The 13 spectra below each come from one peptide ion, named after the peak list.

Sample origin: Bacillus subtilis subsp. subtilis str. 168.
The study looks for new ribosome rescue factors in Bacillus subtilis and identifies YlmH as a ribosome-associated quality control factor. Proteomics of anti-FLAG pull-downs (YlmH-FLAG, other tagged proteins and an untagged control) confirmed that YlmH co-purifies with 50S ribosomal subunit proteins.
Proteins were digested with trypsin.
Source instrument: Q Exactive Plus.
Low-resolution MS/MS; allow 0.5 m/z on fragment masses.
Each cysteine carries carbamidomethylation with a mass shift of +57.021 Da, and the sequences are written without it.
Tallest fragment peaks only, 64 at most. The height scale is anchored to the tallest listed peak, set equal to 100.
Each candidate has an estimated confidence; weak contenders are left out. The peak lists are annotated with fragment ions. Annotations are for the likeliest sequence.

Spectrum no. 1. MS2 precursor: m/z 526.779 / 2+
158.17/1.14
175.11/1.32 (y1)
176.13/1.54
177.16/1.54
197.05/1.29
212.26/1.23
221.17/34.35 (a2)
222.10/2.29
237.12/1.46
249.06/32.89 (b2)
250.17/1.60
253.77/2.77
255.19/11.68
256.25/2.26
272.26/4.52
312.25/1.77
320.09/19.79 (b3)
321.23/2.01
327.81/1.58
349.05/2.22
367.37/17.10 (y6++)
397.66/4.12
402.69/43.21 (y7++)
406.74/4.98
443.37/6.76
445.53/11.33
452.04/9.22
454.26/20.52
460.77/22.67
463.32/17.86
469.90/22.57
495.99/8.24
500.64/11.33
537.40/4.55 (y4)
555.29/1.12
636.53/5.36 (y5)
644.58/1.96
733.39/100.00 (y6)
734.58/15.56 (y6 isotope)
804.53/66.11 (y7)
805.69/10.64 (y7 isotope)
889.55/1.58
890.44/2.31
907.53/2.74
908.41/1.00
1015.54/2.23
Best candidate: TFAPVQSFR - 0.99
Monoisotopic mass: 1051.5451 Da; Protein: Ribonuclease HII (rnhB, O31744); Location: 247-255

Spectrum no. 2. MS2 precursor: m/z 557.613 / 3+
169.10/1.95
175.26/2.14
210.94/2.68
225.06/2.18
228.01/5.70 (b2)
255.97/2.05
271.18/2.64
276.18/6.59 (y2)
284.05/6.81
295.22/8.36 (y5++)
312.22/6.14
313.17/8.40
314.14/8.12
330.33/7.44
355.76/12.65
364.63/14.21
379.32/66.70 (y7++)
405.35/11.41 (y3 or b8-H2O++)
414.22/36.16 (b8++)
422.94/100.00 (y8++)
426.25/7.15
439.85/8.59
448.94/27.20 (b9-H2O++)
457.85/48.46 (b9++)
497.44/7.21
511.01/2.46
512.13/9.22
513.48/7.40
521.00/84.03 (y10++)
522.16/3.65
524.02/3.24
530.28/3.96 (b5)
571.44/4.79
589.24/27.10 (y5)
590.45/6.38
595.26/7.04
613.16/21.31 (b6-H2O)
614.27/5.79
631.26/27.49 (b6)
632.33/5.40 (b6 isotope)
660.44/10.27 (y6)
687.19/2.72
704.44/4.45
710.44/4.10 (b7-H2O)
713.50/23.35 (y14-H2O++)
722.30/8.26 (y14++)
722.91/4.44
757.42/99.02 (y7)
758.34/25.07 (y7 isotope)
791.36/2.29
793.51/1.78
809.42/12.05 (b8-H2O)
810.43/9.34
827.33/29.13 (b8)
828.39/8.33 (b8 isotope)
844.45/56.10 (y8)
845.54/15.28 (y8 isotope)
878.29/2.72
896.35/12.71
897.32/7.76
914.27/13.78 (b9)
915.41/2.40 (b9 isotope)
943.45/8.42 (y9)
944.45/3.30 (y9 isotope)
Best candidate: VQSTNTPVSPAPSEEK - 0.99
Monoisotopic mass: 1669.8159 Da; Protein: Ribonuclease R (rnr, O32231); Location: 736-751

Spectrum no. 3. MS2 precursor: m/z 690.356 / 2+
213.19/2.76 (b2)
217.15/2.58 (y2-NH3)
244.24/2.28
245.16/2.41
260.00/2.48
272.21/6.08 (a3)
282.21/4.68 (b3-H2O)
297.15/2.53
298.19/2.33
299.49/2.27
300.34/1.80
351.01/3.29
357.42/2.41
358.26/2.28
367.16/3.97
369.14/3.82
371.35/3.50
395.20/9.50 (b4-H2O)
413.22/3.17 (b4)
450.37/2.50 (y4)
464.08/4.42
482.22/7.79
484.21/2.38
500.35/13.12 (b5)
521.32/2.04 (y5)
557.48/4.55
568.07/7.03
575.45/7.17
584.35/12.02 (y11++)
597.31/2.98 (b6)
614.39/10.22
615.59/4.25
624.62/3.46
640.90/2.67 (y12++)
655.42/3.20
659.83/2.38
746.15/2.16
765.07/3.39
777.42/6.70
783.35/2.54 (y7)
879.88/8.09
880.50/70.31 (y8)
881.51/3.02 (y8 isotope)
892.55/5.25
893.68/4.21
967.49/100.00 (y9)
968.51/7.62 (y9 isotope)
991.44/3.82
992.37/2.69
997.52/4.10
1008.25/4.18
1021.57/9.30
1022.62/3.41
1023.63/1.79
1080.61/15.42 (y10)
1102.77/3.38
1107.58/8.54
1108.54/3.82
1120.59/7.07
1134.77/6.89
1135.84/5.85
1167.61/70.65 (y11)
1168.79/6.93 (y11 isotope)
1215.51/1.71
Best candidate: VISISPDFAESSK - 0.99
Monoisotopic mass: 1378.6980 Da; Protein: Nitrate reductase alpha chain (narG, P42175); Location: 282-294

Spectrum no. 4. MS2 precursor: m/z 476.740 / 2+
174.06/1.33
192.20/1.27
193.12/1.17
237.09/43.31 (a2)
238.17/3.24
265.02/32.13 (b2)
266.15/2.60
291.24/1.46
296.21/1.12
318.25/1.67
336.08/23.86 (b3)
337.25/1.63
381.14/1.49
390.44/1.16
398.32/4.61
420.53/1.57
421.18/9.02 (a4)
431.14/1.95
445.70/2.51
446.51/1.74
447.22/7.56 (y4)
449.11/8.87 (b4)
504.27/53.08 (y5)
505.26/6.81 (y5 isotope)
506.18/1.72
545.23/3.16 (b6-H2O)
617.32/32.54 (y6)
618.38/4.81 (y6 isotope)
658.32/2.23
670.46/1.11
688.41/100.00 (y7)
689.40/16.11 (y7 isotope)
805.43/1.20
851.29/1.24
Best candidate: TYAIGGNEK - 0.99
Monoisotopic mass: 951.4662 Da; Protein: Ribose import permease protein RbsC (rbsC, P36948); Location: 199-207

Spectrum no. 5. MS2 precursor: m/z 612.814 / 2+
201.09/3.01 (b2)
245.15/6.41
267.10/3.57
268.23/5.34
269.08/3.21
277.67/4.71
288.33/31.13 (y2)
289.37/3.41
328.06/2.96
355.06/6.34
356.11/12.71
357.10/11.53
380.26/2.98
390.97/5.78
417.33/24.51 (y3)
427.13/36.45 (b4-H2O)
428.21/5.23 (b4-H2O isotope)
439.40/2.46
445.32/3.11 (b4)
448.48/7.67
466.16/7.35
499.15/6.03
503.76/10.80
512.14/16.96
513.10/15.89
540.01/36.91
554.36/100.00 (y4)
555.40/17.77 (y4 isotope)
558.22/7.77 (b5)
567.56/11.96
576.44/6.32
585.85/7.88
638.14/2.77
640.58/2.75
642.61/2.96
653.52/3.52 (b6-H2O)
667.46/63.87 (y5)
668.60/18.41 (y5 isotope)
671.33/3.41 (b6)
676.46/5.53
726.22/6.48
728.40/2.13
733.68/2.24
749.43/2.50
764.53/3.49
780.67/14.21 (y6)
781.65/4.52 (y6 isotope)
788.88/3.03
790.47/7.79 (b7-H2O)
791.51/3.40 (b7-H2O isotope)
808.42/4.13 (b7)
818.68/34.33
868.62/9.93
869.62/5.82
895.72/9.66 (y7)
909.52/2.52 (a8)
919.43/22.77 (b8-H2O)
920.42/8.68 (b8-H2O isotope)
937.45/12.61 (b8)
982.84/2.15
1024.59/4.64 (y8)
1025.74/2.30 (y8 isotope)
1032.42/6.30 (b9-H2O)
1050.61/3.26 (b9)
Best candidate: EAEDIIHELR - 0.99
Monoisotopic mass: 1223.6146 Da; Protein: Putative endonuclease MutS2 (mutSB, P94545); Location: 586-595

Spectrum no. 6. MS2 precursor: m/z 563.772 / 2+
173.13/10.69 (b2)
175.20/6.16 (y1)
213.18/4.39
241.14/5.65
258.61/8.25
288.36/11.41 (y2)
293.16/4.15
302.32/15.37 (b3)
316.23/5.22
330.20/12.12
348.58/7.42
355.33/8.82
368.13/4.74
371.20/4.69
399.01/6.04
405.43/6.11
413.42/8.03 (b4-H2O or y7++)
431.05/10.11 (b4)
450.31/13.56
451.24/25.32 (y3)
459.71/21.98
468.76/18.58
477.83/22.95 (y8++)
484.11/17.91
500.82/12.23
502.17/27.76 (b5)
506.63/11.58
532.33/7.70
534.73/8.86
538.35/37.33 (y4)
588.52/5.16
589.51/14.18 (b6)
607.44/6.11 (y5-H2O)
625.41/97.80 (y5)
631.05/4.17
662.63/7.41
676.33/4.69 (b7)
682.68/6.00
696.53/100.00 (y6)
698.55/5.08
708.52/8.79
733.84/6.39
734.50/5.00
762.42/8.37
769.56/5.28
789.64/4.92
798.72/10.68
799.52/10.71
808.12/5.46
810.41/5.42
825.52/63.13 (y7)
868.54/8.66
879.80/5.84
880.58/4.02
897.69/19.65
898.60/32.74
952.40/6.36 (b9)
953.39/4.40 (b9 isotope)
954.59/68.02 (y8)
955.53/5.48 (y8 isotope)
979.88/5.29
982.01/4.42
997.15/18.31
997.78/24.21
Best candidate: TAEEASSYIR - 0.99
Monoisotopic mass: 1125.5302 Da; Protein: Lactate utilization protein B (lutB, O07021); Location: 89-98

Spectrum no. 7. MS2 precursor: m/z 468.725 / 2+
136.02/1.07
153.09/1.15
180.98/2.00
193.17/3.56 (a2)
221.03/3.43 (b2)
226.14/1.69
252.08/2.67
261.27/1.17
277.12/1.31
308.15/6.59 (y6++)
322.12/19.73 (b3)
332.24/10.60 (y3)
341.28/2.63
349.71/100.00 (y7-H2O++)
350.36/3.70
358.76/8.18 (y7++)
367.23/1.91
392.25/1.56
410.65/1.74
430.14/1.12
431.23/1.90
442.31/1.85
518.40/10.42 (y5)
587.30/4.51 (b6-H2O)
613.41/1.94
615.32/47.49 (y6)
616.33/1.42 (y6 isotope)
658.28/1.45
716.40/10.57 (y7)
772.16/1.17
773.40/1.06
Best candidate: GYTPADANK - 0.99
Monoisotopic mass: 935.4349 Da; Protein: DNA-directed RNA polymerase subunit alpha (rpoA, P20429); Location: 147-155

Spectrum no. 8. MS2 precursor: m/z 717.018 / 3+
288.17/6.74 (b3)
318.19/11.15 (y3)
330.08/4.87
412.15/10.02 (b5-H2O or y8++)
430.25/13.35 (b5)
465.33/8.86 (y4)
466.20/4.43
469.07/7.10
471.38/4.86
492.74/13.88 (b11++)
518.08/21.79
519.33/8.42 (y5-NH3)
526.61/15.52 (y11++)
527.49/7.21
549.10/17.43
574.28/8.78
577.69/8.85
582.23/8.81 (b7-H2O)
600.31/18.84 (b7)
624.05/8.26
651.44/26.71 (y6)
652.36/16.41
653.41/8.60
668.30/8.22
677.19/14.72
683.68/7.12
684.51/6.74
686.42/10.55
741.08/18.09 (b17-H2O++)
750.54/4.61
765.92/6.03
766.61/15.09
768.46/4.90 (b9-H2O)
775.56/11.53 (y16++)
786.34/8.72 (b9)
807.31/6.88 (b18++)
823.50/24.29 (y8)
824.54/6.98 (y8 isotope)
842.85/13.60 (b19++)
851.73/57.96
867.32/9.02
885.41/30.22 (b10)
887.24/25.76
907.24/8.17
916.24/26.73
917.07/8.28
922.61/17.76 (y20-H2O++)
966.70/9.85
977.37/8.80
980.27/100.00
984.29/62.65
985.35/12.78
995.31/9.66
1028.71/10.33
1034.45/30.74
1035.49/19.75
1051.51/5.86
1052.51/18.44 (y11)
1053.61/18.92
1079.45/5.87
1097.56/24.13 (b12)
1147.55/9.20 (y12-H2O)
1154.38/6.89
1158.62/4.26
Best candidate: TADAAGLDAVVLGDGTADAFNGK - 0.99
Monoisotopic mass: 2148.0335 Da; Protein: 23S rRNA (guanosine(2553)-2'-O)-methyltransferase RlmP (rlmP, P94538); Location: 124-146

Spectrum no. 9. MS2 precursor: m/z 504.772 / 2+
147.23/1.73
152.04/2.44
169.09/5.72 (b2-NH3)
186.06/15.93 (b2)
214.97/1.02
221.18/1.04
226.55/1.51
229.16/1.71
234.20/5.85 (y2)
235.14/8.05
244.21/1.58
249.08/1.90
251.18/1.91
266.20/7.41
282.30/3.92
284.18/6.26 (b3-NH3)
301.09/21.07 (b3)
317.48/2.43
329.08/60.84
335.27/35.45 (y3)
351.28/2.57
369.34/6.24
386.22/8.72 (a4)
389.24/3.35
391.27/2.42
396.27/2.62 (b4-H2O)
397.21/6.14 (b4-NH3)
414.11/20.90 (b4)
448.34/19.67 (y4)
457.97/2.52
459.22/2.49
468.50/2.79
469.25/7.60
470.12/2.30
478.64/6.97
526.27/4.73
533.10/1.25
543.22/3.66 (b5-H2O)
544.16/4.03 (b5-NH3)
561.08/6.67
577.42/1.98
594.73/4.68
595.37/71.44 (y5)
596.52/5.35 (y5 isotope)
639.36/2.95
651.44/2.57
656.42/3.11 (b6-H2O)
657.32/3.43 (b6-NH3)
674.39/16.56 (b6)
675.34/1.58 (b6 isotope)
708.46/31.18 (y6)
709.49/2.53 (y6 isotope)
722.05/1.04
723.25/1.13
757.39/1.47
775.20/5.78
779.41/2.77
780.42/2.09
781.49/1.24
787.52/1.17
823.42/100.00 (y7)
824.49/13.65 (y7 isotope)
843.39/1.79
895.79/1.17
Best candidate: GQDIFITSK - 0.99
Monoisotopic mass: 1007.5288 Da; Protein: DNA topoisomerase 3 (topB, P96583); Location: 535-543

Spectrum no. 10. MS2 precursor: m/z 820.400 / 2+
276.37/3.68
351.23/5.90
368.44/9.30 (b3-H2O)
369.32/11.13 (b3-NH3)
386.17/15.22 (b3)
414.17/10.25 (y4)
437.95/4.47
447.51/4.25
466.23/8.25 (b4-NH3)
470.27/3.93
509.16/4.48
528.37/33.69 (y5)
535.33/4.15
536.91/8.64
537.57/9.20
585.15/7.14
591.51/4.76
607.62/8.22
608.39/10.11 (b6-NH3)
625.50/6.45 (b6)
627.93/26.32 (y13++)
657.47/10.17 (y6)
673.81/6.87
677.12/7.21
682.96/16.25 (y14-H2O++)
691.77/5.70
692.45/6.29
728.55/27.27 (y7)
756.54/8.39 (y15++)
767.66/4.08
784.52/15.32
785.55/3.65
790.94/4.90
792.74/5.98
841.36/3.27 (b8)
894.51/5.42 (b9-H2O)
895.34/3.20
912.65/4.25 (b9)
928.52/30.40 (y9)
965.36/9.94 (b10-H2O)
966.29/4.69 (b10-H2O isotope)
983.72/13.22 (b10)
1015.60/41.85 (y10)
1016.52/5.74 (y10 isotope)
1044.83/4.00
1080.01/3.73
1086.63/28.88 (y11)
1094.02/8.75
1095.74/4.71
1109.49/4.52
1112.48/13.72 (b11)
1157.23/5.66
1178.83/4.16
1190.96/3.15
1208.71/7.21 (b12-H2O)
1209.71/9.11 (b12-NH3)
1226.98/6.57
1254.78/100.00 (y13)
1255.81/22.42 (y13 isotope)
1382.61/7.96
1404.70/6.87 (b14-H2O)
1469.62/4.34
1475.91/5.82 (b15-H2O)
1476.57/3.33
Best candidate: QEQPAASEAAENPVAK - 0.99
Monoisotopic mass: 1638.7849 Da; Protein: Lipoamide acyltransferase component of branched-chain alpha-keto acid dehydrogenase complex (bfmBB, P37942); Location: 89-104

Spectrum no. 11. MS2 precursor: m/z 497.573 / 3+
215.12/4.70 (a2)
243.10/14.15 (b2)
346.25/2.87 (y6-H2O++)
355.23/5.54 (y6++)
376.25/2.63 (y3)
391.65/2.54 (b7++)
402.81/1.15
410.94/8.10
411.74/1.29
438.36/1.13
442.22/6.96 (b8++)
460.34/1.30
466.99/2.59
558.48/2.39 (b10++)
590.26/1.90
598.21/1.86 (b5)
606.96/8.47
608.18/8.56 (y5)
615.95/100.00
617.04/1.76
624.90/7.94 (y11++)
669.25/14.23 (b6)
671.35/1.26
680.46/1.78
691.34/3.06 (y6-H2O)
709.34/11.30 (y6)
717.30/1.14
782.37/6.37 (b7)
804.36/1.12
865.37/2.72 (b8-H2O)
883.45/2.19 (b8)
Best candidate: IEPEEALTMTNDK - 0.99
Monoisotopic mass: 1489.6970 Da; Protein: Uncharacterized protein YabN (yabN, P37556); Location: 436-448

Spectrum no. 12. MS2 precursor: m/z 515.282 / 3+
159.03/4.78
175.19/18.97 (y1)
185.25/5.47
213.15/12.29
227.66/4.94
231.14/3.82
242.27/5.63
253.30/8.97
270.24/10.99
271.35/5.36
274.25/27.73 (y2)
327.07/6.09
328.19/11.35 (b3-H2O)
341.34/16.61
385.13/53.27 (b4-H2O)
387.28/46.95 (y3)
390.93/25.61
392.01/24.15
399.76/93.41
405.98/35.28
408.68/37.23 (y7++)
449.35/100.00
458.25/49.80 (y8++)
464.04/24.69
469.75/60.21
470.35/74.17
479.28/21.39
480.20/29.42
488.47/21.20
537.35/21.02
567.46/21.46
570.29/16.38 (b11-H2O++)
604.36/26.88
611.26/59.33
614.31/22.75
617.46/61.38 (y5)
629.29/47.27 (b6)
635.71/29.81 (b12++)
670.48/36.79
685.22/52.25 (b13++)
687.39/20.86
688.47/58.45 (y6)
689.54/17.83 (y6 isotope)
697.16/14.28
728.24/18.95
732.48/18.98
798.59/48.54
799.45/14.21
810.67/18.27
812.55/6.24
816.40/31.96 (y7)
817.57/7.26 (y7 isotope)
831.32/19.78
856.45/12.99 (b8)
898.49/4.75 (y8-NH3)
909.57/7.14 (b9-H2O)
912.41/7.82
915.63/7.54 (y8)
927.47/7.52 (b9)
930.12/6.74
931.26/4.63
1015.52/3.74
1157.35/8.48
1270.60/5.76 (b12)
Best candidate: ESEGLIVQATELVR - 0.99
Monoisotopic mass: 1542.8253 Da; Protein: Ribonuclease J2 (rnjB, O31760); Location: 496-509

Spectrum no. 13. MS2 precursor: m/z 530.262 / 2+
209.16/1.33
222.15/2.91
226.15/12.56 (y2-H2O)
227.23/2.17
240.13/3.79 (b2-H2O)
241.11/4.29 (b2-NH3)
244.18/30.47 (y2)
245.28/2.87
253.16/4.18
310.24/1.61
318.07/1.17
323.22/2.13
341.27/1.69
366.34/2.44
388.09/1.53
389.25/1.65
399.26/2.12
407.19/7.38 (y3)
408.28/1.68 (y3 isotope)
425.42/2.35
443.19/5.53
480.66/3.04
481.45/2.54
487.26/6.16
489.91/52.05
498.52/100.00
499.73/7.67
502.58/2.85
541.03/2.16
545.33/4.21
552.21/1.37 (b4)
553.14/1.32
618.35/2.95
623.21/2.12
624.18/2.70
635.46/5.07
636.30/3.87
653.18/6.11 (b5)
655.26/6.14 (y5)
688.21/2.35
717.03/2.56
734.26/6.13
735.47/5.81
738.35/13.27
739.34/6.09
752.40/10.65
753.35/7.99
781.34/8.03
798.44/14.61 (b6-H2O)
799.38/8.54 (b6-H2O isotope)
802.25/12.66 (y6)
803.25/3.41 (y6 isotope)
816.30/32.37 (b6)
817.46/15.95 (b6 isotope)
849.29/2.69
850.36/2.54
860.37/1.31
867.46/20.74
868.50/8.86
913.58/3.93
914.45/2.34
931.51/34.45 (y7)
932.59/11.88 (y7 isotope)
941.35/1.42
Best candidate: KEM[+15.9949]FTYPK - 0.99
Monoisotopic mass: 1058.5107 Da; Protein: Methyl-accepting chemotaxis protein McpC (mcpC, P54576); Location: 114-121